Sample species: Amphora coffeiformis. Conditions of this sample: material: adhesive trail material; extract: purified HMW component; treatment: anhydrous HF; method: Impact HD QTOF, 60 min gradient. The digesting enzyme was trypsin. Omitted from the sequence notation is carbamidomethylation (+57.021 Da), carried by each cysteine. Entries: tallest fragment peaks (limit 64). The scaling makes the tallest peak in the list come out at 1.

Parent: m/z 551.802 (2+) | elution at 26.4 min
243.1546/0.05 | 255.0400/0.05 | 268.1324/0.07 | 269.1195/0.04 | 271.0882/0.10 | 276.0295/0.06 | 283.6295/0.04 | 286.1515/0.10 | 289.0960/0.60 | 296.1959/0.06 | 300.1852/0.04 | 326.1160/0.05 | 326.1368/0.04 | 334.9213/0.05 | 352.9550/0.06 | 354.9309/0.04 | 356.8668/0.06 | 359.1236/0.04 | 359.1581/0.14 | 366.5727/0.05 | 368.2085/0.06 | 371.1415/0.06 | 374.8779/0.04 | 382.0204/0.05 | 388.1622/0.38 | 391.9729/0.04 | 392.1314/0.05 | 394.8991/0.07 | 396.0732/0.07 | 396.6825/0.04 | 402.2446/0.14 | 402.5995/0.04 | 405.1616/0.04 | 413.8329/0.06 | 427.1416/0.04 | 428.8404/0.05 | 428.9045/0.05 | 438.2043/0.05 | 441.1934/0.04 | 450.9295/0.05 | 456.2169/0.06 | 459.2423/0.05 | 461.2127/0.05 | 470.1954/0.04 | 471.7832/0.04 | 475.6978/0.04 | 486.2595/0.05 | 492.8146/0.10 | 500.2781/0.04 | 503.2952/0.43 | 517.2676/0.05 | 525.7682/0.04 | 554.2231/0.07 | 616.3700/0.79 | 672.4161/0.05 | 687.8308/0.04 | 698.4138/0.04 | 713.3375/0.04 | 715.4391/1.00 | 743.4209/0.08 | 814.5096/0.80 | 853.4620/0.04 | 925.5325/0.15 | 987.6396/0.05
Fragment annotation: 402.2446 is y3, 503.2952 is y4, 616.3700 is y5, 715.4391 is y6, 814.5096 is y7, 471.7832 is y8++, 289.0960 is b2, 388.1622 is b3, 286.1515 is y2-NH3, 486.2595 is y4-NH3, 698.4138 is y6-NH3, 925.5325 is y8-NH3, 271.0882 is b2-H2O, 371.1415 is b3-NH3, 470.1954 is b4-NH3
Best candidate: CQVVLTVQR - 0.99
Modifications: only the fixed ones
Chemical formula: C46H83N15O14S
Theoretical neutral mass: 1101.5965 Da
Matched intensity: 65%
Backbone bonds with an ion: 6 of 8
Species: Amphora coffeiformis
Precursor neutral mass: 1101.589 Da
Order taken from the database: V7-R9